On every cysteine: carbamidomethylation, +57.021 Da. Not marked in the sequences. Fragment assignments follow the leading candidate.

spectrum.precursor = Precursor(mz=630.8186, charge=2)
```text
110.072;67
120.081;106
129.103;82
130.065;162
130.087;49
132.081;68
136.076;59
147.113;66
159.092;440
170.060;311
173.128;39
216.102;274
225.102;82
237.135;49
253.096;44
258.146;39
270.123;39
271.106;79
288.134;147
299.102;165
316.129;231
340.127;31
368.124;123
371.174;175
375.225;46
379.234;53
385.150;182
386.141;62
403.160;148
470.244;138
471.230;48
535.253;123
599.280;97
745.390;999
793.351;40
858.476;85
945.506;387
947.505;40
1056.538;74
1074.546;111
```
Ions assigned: y1+ at 147.11 | y3+ at 375.23 | y4+ at 535.25 | y6+ at 745.39 | y7+ at 858.48 | y8+ at 945.51 | y9+ at 1074.55 | b2+ at 316.13 | b3+ at 403.16 | y1-H2O+ at 129.10 | y1-NH3+ at 130.09 | y2-H2O+ at 258.15 | y9-H2O+ at 1056.54 | b2-NH3+ at 299.10 | b3-H2O+ at 385.15 | a2+ at 288.13 | int(PLC) at 371.17 | int(PLCV) at 470.24 | imm. W at 159.09
Likeliest peptide: WQ[Deamidated]SIPLCVEK, very high
Modified residues: deamidation on Q2
Theoretical neutral mass: 1259.6220 Da
Precursor mass error: +0.5 ppm
Intensity explained: 66%
Bonds covered: 7 of 9
Protein match: Complement factor H (CFH, P08603)
Taxon: Homo sapiens

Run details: The sample material stems from Homo sapiens. The sample: material: depleted plasma; treatment: adalimumab; clinical group: axial spondyloarthritis, non-responder. Cleaved with trypsin. Recorded on Q Exactive HF.